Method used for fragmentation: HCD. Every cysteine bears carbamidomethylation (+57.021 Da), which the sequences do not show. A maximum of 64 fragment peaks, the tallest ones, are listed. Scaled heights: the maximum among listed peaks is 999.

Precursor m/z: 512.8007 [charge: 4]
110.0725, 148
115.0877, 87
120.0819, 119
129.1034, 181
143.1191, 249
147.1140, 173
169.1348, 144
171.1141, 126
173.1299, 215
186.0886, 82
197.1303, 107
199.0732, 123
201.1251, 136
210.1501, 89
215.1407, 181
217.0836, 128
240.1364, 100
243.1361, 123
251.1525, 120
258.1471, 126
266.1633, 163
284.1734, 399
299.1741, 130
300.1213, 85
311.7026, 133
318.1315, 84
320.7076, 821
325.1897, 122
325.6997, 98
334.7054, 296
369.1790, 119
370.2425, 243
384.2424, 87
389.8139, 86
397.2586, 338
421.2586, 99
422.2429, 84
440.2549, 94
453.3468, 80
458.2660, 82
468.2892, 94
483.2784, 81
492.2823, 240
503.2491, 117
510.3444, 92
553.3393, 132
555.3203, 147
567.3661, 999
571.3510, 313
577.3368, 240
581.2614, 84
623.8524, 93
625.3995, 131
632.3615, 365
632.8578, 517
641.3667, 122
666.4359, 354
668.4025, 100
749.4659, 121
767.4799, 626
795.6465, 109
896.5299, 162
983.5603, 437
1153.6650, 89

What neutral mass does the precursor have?
(m/z − 1.00728) × 4 = 2047.174 Da.

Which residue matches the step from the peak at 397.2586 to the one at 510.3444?
Gap 113.0858: leucine or isoleucine (L/I), residue mass 113.0841.

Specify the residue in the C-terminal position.
That is lysine (K).

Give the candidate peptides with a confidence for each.
[+43.0058]-KAKSLPVQGLSETVGILHK (strong, 90%)

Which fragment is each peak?
y1 (147.11); y2 (284.17); y3 (397.26); y4 (510.34); y5 (567.37); y6 (666.44); y8 (896.53); y9 (983.56); y9²⁺ (492.28); y11 (1153.67); y11²⁺ (577.34); b6²⁺ (334.71); b7 (767.48); b7²⁺ (384.24); b12²⁺ (641.37); y1-H2O (129.10); y2-H2O (266.16); y8-NH3²⁺ (440.25); y9-H2O²⁺ (483.28); b7-H2O (749.47); b12-H2O²⁺ (632.36); b12-NH3²⁺ (632.86); GL-CO internal (143.12); PV-CO internal (169.13); GL internal (171.11); SL-CO internal (173.13); QG internal (186.09); PV internal (197.13); SE-H2O internal (199.07); SL internal (201.13); SE internal (217.08); GLS-H2O internal (240.14); LH internal (251.15); GLS internal (258.15); QGL internal (299.17); SET-H2O internal (300.12); SET internal (318.13); PVQ internal (325.19); GILH internal (421.26); imm. H (110.07)

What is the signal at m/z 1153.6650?
The signal at m/z 1153.6650 is annotated y11: the last 11 residues (GLSETVGILHK), charge 1+.

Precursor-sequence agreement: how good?
That is an error of -2.6 ppm, since the calculated m/z is 512.8020.

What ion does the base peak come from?
The annotation at m/z 567.3661 is y5, which stands for the last 5 residues (GILHK), charge 1+.